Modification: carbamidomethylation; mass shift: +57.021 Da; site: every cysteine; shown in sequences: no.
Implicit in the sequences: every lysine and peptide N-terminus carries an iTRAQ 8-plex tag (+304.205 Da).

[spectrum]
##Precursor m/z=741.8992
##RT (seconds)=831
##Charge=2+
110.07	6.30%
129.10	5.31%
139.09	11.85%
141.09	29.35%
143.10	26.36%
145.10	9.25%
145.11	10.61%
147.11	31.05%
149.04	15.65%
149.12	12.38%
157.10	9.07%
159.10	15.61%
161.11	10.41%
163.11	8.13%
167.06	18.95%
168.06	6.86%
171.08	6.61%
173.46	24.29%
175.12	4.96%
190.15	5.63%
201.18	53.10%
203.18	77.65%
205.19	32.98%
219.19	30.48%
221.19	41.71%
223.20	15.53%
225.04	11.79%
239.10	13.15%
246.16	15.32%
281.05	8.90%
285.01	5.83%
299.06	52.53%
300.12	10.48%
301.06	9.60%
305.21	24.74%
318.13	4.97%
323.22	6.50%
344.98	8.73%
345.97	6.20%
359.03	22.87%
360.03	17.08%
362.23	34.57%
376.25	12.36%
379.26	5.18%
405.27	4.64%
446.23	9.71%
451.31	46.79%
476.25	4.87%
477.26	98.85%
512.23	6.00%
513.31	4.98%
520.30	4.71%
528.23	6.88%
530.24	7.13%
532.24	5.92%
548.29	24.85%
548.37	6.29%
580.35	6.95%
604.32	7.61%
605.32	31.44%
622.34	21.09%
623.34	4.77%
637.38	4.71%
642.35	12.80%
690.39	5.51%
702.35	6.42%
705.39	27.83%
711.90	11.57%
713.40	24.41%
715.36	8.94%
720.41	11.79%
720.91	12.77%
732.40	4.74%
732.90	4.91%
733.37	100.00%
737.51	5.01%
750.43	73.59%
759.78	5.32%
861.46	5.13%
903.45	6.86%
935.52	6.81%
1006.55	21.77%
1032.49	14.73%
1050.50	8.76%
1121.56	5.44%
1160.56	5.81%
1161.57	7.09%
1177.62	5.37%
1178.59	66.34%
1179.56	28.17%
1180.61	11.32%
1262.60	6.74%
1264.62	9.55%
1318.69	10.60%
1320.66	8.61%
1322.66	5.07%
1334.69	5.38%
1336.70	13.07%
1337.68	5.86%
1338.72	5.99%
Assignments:
451.31  y1 +K
580.35  y2 +E
637.38  y3 +G
750.43  y4 +P[+15.9949]
935.52  y6 +GQ
1006.55  y7 +A
1121.56  y8 +D
362.23  b1 +G
477.26  b2 +D
548.29  b3 +A
605.32  b4 +G
733.37  b5 +Q
903.45  b7 +P[+15.9949]G
1032.49  b8 +E
732.40  y4-18
861.46  y5-17
715.36  b5-18
520.30  a3
732.90  precursor-18^2+
300.12  int. P[+15.9949]GE
Sequence: GDAGQP[+15.9949]GEK (0.90)
PTMs: oxidation on P6
Monoisotopic mass: 1481.7935 Da
Precursor error: -6.5 ppm
Share of listed intensity explained: 31%
Bond coverage: 8 of 8
Source protein: Collagen type III alpha 1 chain (COL3A1, A0A8D2BLC3)
Protein positions: 930-938
Species: Sus scrofa
Measured neutral mass: 1481.784 Da
Order not fixed by the main ion series: none

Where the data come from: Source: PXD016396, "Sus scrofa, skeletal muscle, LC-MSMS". Taxon: Sus scrofa domesticus. Conditions of this sample: run type: fraction series; strain: Duroc x Landrace x Large White crossbred; material: longissimus dorsi skeletal muscle; multiplexed diets: control (1.31% lysine), lysine deficiency (0.83% lysine), lysine rescue, pooled reference; fraction: 12. The protease used was trypsin. Spectra were recorded on Orbitrap Fusion using HCD fragmentation.